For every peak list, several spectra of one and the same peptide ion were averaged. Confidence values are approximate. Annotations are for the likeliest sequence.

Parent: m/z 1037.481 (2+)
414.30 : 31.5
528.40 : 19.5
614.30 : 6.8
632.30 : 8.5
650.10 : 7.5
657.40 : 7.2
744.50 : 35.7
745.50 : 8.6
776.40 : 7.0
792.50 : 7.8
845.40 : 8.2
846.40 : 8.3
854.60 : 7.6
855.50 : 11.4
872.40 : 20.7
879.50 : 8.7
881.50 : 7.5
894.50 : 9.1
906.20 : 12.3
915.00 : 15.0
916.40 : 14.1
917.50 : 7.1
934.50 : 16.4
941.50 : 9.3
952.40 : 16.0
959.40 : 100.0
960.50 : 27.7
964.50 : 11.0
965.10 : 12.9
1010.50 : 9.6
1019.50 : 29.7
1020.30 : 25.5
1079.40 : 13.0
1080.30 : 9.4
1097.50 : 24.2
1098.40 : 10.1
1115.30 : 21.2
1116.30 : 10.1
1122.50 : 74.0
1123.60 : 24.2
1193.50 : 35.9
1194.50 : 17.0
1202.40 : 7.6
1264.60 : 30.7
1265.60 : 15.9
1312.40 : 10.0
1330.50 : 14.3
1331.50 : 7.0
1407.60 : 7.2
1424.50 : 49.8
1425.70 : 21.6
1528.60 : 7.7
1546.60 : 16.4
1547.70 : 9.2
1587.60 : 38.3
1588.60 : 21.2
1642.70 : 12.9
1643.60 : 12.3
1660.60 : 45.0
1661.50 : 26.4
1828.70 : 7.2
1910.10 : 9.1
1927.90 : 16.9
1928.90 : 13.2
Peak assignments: 414.30: y4, 528.40: y5, 632.30: b7-H2O, 650.10: b7, 657.40: y6, 744.50: y7, 745.50: y7 isotope, 872.40: y8, 879.50: y16^2, 881.50: b9, 915.00: y17^2, 941.50: y9-H2O, 952.40: b10, 959.40: y9, 960.50: y9 isotope, 1097.50: b11-H2O, 1098.40: b11-H2O isotope, 1115.30: b11, 1116.30: b11 isotope, 1122.50: y10, 1123.60: y10 isotope, 1193.50: y11, 1194.50: y11 isotope, 1202.40: b12, 1264.60: y12, 1265.60: y12 isotope, 1330.50: b13, 1331.50: b13 isotope, 1407.60: y13-NH3, 1424.50: y13, 1425.70: y13 isotope, 1528.60: b15-H2O, 1546.60: b15, 1547.70: b15 isotope, 1587.60: y14, 1588.60: y14 isotope, 1642.70: b16-H2O, 1660.60: b16, 1661.50: b16 isotope, 1828.70: b18, 1927.90: b19, 1928.90: b19 isotope
Possible peptides:
* ASSAGLYC(+57.02)AAYSQSENPAVK (confidence 99%)
Modified residues: carbamidomethylation on C8
Calculated mass: 2072.9473 Da
Matched intensity: 78%
Bond coverage: 15 of 19
Residues whose order the peaks leave open: A1-S3, G5-L6, P17-A18

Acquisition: Species: Schizosaccharomyces pombe. Which fragmentation method? CID. MS2 resolution: low (0.5 m/z tolerance).